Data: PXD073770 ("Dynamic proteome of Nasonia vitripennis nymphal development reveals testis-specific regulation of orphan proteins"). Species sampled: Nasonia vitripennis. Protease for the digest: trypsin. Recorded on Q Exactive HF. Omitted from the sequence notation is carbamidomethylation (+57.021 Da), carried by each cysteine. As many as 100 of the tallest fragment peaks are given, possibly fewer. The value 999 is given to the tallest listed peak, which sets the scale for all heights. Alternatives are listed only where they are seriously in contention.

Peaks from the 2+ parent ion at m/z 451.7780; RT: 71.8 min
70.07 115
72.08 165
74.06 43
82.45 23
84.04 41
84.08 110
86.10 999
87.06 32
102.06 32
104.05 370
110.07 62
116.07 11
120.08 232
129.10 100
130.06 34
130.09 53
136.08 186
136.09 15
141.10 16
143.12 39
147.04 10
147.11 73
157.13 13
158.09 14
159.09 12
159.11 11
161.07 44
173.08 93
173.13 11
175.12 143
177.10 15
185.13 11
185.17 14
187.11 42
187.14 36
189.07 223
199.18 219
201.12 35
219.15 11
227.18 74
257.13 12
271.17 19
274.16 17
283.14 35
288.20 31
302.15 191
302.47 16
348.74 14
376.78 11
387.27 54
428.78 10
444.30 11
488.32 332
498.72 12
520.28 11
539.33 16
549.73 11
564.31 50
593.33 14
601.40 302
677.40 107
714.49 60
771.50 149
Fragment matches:
| m/z | ion |
|---|---|
| 86.10 | immonium L/I |
| 104.05 | immonium M |
| 488.32 | y4 |
| 601.40 | y5 |
| 189.07 | b2 |
| 199.18 | internal LL-CO |
| 302.15 | b3 |
| 72.08 | immonium V |
| 771.50 | y7 |
| 175.12 | y1 |
| 227.18 | internal LL |
| 714.49 | y6 |
| 387.27 | y3 |
| 161.07 | a2 |
| 74.06 | immonium T |
| 201.12 | internal TV |
| 288.20 | y2 |
| 271.17 | y2-NH3 |
| 274.16 | a3 |
| 348.74 | y6-H2O^2 |
| 158.09 | y1-NH3 |
| 173.13 | internal TV-CO |
Best hit: MGLLTVLR
Reliability: 0.99
Other contenders: none
Modifications: none
Mass error: -0.5 ppm
Intensity explained: 67%
Backbone bonds with an ion: 7 of 7
Protein match: Phosphoacetylglucosamine mutase (100117559, A0A7M7IQB0)
Residues: 51-58
Observed mass: 901.541 Da